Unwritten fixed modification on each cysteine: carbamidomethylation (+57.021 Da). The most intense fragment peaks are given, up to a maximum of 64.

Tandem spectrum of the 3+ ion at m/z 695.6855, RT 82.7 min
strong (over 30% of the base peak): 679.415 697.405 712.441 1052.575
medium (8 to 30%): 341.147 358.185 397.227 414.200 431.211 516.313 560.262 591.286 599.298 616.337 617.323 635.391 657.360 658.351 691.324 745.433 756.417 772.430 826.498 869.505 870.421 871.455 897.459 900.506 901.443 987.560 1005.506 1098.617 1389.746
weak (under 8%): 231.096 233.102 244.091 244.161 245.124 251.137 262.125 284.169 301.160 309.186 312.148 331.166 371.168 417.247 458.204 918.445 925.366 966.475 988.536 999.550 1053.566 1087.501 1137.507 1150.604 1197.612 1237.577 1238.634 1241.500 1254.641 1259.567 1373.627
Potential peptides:
1) DTITGETLSDPENPVVLER (0.90)
Calculated mass: 2084.0273 Da
Precursor error: +3.5 ppm
Share of listed intensity explained: 23%
Bonds covered: 8 of 18
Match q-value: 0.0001
Measured neutral mass: 2084.035 Da
Stretches of unproven order: D1-T4, G5-L8, P11-E12, P14-V15, L17-R19
Peak annotations: 341.147 (internal-PEN), 417.247 (y3), 431.211 (b4), 516.313 (y4), 712.441 (y6), 918.445 (b9), 1052.575 (y9), 1254.641 (y11), 1259.567 (b12), 1373.627 (b13)

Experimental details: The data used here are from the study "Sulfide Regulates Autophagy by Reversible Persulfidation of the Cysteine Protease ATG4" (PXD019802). The sample originates from Arabidopsis thaliana. Enzymatic digestion was performed using trypsin. Source instrument: TripleTOF 5600.